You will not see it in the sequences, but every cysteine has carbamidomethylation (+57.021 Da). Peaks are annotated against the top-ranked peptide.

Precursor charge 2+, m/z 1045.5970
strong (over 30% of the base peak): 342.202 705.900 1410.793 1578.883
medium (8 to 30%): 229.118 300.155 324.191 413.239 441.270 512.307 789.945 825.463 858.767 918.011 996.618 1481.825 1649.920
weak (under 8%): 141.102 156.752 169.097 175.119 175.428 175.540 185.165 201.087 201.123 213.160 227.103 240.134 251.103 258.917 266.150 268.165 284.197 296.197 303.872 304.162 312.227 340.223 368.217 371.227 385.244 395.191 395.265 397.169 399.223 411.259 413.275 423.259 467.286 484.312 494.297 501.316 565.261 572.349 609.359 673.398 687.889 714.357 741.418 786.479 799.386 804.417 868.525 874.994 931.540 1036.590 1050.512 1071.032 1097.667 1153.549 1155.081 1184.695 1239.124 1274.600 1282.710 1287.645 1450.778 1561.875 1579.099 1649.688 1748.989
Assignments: 501.316 y4 | 572.349 y5 | 673.398 y6 | 786.479 y7 | 996.618 y9 | 1097.667 y10 | 1184.695 y11 | 1410.793 y13 | 705.900 y13++ | 1481.825 y14 | 741.418 y14++ | 1578.883 y15 | 789.945 y15++ | 1649.920 y16 | 825.463 y16++ | 1748.989 y17 | 874.994 y17++ | 931.540 y18++ | 229.118 b2 | 342.202 b3 | 441.270 b4 | 512.307 b5 | 609.359 b6 | 324.191 b3-H2O | 423.259 b4-H2O | 494.297 b5-H2O | 201.123 a2 | 413.275 a4 | 484.312 a5 | 1036.590 precursor-H2O++ | 141.102 internal AP-CO | 169.097 internal AP | 185.165 internal VL-CO | 213.160 internal VL | 227.103 internal PE | 240.134 internal APA | 266.150 internal PAP | 268.165 internal VAP | 284.197 internal LVA | 312.227 internal VLV | 395.191 internal PAPE | 399.223 internal STPI
Assignment: EVLVAPAPESTPIITAPTRK
Reliability: 99%
Mods: none; Molecular formula: C94H160N24O29; Calculated monoisotopic mass: 2089.1783 Da; Explained intensity: 79%; Cleavages seen: 13 of 19; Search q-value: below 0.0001; Protein: Nascent polypeptide-associated complex subunit alpha, muscle-specific form (NACA, E9PAV3); Taxon: Homo sapiens

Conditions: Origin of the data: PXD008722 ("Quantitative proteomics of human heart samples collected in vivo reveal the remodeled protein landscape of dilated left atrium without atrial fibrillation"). Sample organism: Homo sapiens. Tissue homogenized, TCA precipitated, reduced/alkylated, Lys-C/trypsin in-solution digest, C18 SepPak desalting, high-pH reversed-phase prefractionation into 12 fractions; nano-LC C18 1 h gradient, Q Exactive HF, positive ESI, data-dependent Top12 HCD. Sample conditions: material: right atrium biopsy; clinical group: mitral valve regurgitation; fraction: 6. Digested with trypsin. Fragmentation by HCD.